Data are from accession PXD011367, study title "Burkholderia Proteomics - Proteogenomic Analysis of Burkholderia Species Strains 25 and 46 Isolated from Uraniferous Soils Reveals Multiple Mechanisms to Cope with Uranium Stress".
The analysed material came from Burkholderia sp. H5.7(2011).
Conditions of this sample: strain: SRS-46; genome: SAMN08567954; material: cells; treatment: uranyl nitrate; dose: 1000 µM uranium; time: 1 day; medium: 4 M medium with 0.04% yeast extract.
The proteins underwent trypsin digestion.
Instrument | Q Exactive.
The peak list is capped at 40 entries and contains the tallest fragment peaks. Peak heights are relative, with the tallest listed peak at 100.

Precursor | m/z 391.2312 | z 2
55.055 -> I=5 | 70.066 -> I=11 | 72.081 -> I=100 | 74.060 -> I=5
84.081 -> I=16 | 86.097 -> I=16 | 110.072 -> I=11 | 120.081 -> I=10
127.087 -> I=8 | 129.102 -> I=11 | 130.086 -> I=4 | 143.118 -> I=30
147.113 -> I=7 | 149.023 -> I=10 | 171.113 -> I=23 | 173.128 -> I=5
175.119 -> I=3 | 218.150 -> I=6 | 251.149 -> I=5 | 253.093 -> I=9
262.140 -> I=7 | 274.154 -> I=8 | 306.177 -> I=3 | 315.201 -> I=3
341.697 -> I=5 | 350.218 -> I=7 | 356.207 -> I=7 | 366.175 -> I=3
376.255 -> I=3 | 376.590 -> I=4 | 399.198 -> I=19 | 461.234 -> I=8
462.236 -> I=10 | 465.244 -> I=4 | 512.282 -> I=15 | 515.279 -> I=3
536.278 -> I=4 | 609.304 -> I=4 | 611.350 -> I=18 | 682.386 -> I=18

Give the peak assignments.
147.113 y1 | 262.140 y2 | 399.198 y3 | 512.282 y4 | 611.350 y5 | 306.177 y5(2+) | 682.386 y6 | 341.697 y6(2+) | 171.113 b2 | 129.102 y1-H2O | 130.086 y1-NH3 | 143.118 a2 | 251.149 LH internal | 253.093 HD internal | 350.218 VLH internal | 366.175 LHD internal | 465.244 VLHD internal | 72.081 immonium V | 84.081 immonium K-NH3 | 86.097 immonium L/I | 110.072 immonium H

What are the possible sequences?
VAVLHDK
Estimated probability: 99%

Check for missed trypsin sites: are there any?
No site was missed.

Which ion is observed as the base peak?
mz=72.081; ion=immonium V; description=the immonium ion of valine

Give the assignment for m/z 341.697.
The ion at m/z 341.697 is y6(2+), corresponding to the last 6 residues (AVLHDK), charge 2+.